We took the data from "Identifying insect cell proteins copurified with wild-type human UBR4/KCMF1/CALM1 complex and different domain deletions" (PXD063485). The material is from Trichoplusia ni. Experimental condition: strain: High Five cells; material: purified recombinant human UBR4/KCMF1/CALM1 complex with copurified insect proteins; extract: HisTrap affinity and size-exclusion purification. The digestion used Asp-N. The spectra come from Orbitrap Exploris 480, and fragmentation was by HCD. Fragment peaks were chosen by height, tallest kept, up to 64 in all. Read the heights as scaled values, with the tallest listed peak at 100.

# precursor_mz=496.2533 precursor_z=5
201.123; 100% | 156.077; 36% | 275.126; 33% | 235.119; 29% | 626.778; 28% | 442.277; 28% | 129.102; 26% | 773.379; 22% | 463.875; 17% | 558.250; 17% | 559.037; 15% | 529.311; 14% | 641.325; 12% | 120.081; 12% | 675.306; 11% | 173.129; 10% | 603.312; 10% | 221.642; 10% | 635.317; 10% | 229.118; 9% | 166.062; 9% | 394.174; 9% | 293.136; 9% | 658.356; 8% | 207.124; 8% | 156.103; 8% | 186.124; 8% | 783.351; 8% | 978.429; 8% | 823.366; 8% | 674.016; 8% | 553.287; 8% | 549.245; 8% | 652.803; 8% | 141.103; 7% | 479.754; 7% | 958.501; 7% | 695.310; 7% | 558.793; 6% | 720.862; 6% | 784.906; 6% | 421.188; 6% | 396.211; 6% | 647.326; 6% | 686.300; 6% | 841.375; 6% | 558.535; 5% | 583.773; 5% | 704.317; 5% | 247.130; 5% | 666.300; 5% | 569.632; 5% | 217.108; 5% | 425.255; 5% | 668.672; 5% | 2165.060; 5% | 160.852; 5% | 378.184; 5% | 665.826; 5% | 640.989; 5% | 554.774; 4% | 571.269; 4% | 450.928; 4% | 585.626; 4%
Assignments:
- y4, 442.277
- y4++, 221.642
- y5, 529.311
- y6, 658.356
- y7, 773.379
- y9, 958.501
- y9++, 479.754
- y10++, 553.287
- y12++, 647.326
- y13++, 720.862
- y14++, 784.906
- y17+++, 640.989
- y18+++, 674.016
- b2, 229.118
- y4-NH3, 425.255
- y6-NH3, 641.325
- y7-H2O++, 378.184
- a2, 201.123
- immonium F, 120.081
Peptide: DIQTVNTHKFSTFGKDESPLRG 0.99
Modified residues: none; Elemental formula: C108H169N31O36; Precursor mass error: -1.8 ppm; Matched intensity: 38%; Protein match: Protein 4.1 homolog isoform X1 (LOC113494423, A0A7E5VJS5); Residues: 2670-2691; Taxon: Trichoplusia ni; Neutral mass: 2476.230 Da; Stretches of unproven order: D1-I2, Q3-T4, N6-H8, S11-T12, G14-K15, P19-G22